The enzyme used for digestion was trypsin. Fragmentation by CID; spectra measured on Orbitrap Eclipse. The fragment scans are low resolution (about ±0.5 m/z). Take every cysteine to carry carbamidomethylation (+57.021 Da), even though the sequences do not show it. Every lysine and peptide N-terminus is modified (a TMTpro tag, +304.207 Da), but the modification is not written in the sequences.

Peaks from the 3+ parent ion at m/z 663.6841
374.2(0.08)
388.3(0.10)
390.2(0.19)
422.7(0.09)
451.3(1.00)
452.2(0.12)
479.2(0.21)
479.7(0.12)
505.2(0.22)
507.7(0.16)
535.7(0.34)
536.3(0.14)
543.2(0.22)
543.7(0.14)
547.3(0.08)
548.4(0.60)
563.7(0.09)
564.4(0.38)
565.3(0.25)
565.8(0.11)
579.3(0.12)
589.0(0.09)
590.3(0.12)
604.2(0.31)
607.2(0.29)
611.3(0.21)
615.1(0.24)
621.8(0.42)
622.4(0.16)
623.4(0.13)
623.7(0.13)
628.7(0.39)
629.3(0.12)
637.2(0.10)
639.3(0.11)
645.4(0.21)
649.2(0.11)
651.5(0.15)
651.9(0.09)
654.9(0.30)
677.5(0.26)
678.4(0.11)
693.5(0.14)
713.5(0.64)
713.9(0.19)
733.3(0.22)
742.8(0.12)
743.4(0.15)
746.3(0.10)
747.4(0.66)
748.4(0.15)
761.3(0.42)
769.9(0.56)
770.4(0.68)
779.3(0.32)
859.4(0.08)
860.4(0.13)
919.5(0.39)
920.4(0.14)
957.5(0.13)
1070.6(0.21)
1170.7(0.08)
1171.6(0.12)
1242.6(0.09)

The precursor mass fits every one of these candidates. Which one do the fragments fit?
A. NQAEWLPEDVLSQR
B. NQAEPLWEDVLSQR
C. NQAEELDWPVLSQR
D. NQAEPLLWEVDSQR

Pick D, NQAEPLLWEVDSQR. Series b and y, matched ions: 5 for A, 6 for B, 5 for C and 11 for D.

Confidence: very high
Explained peaks:
747.4: b4
621.8: y10^2+
628.7: b8^2+
919.5: y7
535.7: b7^2+
604.2: y5
733.3: y6
505.2: y4
1070.6: b7
390.2: y3
748.4: b4 iso1
743.4: b10^2+
920.4: y7 iso1
693.5: b9^2+
957.5: b6
590.3: a3
1242.6: y10
547.3: b2